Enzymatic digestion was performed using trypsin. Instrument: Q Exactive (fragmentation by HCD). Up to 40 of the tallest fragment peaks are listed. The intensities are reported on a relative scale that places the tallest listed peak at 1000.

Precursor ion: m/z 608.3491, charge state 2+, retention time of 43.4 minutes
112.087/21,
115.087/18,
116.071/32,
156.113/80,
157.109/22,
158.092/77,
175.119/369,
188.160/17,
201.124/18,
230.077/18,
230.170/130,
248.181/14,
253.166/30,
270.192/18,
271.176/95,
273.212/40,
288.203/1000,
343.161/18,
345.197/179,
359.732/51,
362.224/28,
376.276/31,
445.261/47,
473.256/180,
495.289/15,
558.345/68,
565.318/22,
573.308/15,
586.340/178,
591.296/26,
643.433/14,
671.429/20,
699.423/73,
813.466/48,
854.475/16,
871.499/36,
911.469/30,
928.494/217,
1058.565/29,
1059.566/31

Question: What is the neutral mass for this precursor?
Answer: The calculation (m/z − 1.00728) × 2 returns 1214.684 Da.

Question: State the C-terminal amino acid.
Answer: Arginine, i.e. R.

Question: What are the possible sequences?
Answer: [+229.1629]-DQLLNDIR
Assignment confidence: secure, 99%

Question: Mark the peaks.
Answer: y2 288.203, y1 175.119, b6 928.494, b2 473.256, b1 345.197, b3 586.340, tag ion 230.170, y2-NH3 271.176, y1-NH3 158.092, b4 699.423, a3 558.345, b5 813.466, a2 445.261, y7 871.499, b6-NH3 911.469, y1-H2O 157.109, imm. R-NH3 112.087, a4 671.429, y2-H2O 270.192, int(LND) 343.161, int(ND) 230.077, y7-NH3 854.475

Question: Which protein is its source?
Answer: Leiomodin-3 (Lmod3, E9QA62), residues 547 to 554.

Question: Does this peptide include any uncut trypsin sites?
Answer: Count: 0.

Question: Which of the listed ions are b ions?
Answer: b1, b2, b3, b4, b5 and b6.